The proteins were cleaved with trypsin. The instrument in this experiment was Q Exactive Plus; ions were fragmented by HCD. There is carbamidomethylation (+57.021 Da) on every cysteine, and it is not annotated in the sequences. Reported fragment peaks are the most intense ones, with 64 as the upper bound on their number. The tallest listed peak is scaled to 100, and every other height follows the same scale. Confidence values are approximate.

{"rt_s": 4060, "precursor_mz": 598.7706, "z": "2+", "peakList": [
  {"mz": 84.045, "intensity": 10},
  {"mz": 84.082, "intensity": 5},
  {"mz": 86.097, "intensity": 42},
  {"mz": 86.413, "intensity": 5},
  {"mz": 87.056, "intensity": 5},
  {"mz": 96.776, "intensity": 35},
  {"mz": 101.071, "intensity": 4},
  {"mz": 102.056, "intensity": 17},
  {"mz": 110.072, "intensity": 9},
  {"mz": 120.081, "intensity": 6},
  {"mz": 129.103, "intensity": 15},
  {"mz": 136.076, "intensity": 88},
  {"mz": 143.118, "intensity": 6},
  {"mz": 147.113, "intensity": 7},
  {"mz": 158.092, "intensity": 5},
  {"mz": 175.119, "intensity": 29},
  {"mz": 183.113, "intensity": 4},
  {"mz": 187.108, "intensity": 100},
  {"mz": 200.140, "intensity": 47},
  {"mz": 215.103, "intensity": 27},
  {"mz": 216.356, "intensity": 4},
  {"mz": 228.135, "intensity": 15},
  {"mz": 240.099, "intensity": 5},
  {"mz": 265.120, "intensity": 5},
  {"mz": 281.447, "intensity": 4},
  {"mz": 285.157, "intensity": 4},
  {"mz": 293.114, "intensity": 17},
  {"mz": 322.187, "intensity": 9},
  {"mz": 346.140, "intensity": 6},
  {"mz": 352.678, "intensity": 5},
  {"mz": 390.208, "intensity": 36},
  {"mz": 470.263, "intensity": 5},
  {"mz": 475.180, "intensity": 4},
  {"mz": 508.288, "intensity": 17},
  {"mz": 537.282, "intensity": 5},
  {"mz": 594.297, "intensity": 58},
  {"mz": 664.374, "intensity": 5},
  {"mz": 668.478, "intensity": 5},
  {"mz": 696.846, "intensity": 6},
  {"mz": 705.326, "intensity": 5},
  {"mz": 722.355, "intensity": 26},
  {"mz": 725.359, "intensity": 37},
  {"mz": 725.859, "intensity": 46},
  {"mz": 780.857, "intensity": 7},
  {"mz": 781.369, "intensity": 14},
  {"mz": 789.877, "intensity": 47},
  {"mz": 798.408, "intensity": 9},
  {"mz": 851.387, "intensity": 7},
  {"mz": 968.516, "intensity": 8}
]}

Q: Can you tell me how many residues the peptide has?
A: Length: 10 residues.

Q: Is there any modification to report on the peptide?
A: Yes. Reportable: cyclisation to pyroglutamate on the N-terminus.

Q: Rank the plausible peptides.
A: [Gln->pyro-Glu]-QAYEQGFSQR, confident

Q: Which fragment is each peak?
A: 175.119 = y1, 390.208 = y3, 537.282 = y4, 594.297 = y5, 722.355 = y6, 851.387 = y7, 346.140 = b3, 475.180 = b4, 158.092 = y1-17, 705.326 = y6-17, 352.678 = y6-18^2+, 84.045 = a1, 101.071 = imm(Q), 102.056 = imm(E), 120.081 = imm(F), 136.076 = imm(Y)

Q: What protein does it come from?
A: G/U mismatch-specific DNA glycosylase (mug, Q8XAN4, Escherichia coli), residues 110 to 119.

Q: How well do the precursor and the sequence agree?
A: The calculated value is m/z 598.7702, and the resulting error is +0.7 ppm.